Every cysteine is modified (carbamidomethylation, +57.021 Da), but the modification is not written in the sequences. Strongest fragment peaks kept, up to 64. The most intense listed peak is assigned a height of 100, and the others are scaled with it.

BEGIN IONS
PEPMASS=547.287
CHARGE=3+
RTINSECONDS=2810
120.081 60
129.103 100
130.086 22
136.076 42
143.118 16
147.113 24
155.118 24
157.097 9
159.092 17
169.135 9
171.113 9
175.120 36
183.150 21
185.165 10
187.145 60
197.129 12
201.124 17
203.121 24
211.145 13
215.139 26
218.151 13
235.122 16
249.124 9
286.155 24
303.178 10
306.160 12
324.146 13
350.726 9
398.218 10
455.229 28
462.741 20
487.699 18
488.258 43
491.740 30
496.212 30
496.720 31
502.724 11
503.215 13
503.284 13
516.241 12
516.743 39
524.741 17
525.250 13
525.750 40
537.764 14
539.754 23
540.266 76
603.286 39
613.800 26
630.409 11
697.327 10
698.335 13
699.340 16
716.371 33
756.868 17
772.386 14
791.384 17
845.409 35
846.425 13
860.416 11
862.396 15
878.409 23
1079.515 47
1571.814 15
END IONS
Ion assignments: y10++ 540.27, imm F 120.08, y5 488.26, y6 603.29, y1 175.12, y8 845.41, y7 716.37, y9++ 491.74, y11++ 613.80, b7++ 462.74, imm W 159.09, y7-NH3 699.34, b2-NH3 211.15, b6++ 398.22, y3 303.18
Hits:
- KVWFPHELDGQGAR (99%)
Mods: none
Formula: C75H110N22O20
Theoretical neutral mass: 1638.8267 Da
Matched intensity: 31%
Backbone bonds with an ion: 9 of 13
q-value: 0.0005
Species: Mus musculus
Neutral mass: 1638.839 Da

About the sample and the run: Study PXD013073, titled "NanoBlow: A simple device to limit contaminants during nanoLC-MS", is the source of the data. Sampled organism(s): Mus musculus. Whole mouse brain lysed in SDC, reduced/alkylated, trypsin digested, HLB-SPE cleanup; Easy-nLC 1000 with 7 cm C18-AQ column, 12 or 120 min gradients, Q Exactive positive mode, top-15 DDA HCD. The sample: material: brain tryptic digest; dose: 100 ng peptide injected. The peptides come from proteins digested with trypsin. Fragment spectra were generated by HCD and measured on Q Exactive.